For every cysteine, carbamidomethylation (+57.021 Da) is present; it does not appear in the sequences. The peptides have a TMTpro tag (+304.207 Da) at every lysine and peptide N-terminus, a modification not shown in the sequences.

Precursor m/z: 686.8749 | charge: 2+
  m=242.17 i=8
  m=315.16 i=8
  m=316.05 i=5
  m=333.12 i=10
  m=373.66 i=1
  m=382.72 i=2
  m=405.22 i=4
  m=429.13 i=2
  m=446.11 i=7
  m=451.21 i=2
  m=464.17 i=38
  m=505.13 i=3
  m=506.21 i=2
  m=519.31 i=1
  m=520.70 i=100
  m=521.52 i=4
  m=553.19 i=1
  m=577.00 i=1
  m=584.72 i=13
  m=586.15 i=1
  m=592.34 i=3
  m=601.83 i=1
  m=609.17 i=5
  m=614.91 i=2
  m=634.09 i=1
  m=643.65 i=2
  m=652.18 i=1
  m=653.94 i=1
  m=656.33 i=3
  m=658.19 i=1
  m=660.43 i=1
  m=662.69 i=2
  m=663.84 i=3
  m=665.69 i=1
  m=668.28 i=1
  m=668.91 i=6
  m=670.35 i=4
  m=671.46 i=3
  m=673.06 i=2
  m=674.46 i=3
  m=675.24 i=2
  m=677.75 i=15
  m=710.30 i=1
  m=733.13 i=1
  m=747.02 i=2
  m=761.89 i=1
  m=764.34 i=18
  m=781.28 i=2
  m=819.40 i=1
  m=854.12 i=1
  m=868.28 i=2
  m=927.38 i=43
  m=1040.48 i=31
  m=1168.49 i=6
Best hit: SISTAYLQW
Match confidence: near certain
PTMs: only the fixed ones; Molecular formula: C58[13C]7H98N12[15N]2O18; Calculated monoisotopic mass: 1371.7359 Da; Mass error: -0.5 ppm; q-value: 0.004; Specificity: one end was not made by the enzyme
Peak annotations:
  315.16 y2-H2O
  333.12 y2
  429.13 y3-NH3
  446.11 y3
  505.13 b2
  592.34 b3
  609.17 y4
  677.75 p-H2O 2+
  764.34 b5
  927.38 b6
  1040.48 b7
  1168.49 b8

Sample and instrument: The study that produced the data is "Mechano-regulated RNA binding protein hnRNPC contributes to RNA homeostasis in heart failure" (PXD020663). Organism of origin: Homo sapiens. Protease for the digest: trypsin. Instrument = Orbitrap Fusion Lumos; fragmentation = CID. Fragment tolerance: 0.5 m/z.